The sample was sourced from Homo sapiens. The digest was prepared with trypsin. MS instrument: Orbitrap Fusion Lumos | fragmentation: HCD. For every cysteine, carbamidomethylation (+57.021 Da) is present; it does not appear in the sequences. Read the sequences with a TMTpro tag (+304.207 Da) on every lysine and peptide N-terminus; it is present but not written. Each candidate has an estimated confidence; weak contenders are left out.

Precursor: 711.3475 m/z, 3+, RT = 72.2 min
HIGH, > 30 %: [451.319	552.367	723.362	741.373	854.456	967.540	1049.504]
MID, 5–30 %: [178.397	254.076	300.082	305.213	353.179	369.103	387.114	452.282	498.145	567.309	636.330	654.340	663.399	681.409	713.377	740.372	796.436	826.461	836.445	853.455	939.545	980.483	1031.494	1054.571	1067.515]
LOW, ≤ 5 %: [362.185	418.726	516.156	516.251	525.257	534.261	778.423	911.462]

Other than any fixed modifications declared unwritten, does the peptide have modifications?
The answer is yes: phosphorylation on S8.

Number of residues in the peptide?
Length: 13 residues.

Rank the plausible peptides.
FDSSLLSS(ph)DDETK (firm)

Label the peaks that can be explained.
305.213 = cleaved tag, 451.319 = y1, 452.282 = b1, 534.261 = y7-H3PO4^2, 552.367 = y2, 567.309 = b2, 636.330 = b3-H2O, 654.340 = b3, 663.399 = y3-H2O, 681.409 = y3, 713.377 = a4, 723.362 = b4-H2O, 741.373 = b4, 778.423 = y4-H2O, 796.436 = y4, 826.461 = a5, 836.445 = b5-H2O, 854.456 = b5, 911.462 = y5, 939.545 = a6, 967.540 = b6, 980.483 = y6-H3PO4, 1054.571 = b7, 1067.515 = y7-H3PO4